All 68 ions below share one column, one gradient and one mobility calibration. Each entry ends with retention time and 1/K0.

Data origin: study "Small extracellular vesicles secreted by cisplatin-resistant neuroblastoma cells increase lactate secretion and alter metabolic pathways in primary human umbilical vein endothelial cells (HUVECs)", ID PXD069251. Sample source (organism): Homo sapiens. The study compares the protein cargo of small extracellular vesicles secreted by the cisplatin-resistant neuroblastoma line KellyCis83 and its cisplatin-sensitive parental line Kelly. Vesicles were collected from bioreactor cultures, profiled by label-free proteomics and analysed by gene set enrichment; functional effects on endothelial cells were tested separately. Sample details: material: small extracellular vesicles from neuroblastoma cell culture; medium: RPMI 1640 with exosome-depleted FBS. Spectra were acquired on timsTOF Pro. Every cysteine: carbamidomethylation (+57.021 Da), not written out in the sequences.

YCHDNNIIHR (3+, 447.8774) RT 9.7 min; 1/K0 = 0.741
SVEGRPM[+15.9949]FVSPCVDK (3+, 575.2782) RT 20.6 min; 1/K0 = 0.810
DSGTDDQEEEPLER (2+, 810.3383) RT 16.9 min; 1/K0 = 0.989
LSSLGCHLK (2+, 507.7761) RT 12.5 min; 1/K0 = 0.877
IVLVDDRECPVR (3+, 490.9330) RT 22.3 min; 1/K0 = 0.804
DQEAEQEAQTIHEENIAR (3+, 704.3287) RT 19.8 min; 1/K0 = 0.946
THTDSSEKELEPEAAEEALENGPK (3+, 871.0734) RT 27.4 min; 1/K0 = 1.107
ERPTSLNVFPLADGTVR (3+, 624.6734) RT 37.1 min; 1/K0 = 0.829
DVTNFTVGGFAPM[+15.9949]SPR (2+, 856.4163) RT 37.7 min; 1/K0 = 1.045
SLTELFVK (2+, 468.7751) RT 35.0 min; 1/K0 = 0.801
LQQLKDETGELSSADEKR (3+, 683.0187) RT 17.4 min; 1/K0 = 0.961
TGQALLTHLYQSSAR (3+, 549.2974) RT 27.6 min; 1/K0 = 0.837
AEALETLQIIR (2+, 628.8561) RT 37.7 min; 1/K0 = 0.930
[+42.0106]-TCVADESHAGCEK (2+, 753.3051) RT 10.5 min; 1/K0 = 1.013
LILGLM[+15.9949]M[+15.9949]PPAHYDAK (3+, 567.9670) RT 30.2 min; 1/K0 = 0.867
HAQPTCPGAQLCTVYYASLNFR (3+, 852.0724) RT 40.6 min; 1/K0 = 0.934
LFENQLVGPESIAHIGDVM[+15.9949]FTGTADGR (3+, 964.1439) RT 46.8 min; 1/K0 = 1.016
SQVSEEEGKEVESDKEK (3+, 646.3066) RT 9.7 min; 1/K0 = 0.893
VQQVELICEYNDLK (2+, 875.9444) RT 36.3 min; 1/K0 = 1.067
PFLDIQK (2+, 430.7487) RT 26.7 min; 1/K0 = 0.776
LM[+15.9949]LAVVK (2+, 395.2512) RT 24.0 min; 1/K0 = 0.812
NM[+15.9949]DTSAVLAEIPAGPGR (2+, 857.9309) RT 34.2 min; 1/K0 = 1.047
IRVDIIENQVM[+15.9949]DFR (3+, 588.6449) RT 36.9 min; 1/K0 = 0.845
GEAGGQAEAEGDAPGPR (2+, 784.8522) RT 11.4 min; 1/K0 = 0.980
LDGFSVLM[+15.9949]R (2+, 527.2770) RT 32.9 min; 1/K0 = 0.866
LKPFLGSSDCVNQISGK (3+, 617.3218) RT 27.2 min; 1/K0 = 0.825
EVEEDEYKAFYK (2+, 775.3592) RT 23.2 min; 1/K0 = 1.021
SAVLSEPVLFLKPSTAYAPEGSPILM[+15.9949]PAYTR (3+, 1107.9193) RT 49.5 min; 1/K0 = 1.074
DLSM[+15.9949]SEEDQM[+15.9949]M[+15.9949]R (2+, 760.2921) RT 11.6 min; 1/K0 = 0.974
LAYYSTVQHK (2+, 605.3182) RT 13.3 min; 1/K0 = 0.927
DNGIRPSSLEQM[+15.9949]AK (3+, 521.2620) RT 17.2 min; 1/K0 = 0.783
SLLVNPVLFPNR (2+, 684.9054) RT 44.3 min; 1/K0 = 0.953
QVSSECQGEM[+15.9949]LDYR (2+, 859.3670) RT 17.4 min; 1/K0 = 1.054
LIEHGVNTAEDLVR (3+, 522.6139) RT 24.7 min; 1/K0 = 0.774
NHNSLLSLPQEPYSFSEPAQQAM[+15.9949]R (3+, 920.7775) RT 38.1 min; 1/K0 = 0.962
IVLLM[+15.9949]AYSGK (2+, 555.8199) RT 30.9 min; 1/K0 = 0.896
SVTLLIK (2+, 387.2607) RT 27.4 min; 1/K0 = 0.746
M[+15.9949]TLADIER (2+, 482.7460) RT 19.0 min; 1/K0 = 0.834
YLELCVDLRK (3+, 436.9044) RT 30.6 min; 1/K0 = 0.760
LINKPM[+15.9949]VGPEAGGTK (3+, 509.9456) RT 14.3 min; 1/K0 = 0.769
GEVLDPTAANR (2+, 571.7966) RT 17.5 min; 1/K0 = 0.867
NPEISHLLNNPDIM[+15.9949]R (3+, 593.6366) RT 29.4 min; 1/K0 = 0.873
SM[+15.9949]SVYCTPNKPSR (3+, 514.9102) RT 10.5 min; 1/K0 = 0.805
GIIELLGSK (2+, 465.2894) RT 37.2 min; 1/K0 = 0.805
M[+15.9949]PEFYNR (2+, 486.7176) RT 15.1 min; 1/K0 = 0.807
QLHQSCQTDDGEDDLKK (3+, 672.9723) RT 9.7 min; 1/K0 = 0.908
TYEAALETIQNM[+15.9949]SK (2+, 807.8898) RT 28.6 min; 1/K0 = 1.087
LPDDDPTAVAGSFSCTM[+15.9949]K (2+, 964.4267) RT 31.0 min; 1/K0 = 1.112
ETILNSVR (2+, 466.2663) RT 21.0 min; 1/K0 = 0.842
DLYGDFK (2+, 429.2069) RT 27.0 min; 1/K0 = 0.784
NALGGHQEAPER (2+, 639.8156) RT 9.4 min; 1/K0 = 0.922
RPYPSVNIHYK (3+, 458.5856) RT 16.7 min; 1/K0 = 0.780
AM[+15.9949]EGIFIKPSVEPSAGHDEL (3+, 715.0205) RT 33.2 min; 1/K0 = 0.883
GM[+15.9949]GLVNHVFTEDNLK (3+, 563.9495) RT 27.7 min; 1/K0 = 0.811
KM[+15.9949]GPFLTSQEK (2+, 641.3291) RT 15.2 min; 1/K0 = 0.935
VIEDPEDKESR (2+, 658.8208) RT 10.3 min; 1/K0 = 0.967
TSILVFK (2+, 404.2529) RT 31.0 min; 1/K0 = 0.726
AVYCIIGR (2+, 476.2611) RT 24.7 min; 1/K0 = 0.812
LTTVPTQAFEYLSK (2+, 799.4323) RT 41.2 min; 1/K0 = 1.035
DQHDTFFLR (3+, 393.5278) RT 27.5 min; 1/K0 = 0.723
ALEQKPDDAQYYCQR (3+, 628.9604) RT 15.2 min; 1/K0 = 0.864
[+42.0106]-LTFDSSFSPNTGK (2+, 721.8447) RT 37.1 min; 1/K0 = 0.957
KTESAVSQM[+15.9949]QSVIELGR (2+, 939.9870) RT 22.1 min; 1/K0 = 1.113
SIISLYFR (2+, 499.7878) RT 41.9 min; 1/K0 = 0.839
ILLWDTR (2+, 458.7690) RT 35.8 min; 1/K0 = 0.816
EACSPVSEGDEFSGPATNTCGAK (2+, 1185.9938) RT 24.3 min; 1/K0 = 1.208
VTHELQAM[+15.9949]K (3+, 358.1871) RT 7.7 min; 1/K0 = 0.641
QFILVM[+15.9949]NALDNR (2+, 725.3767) RT 37.1 min; 1/K0 = 1.007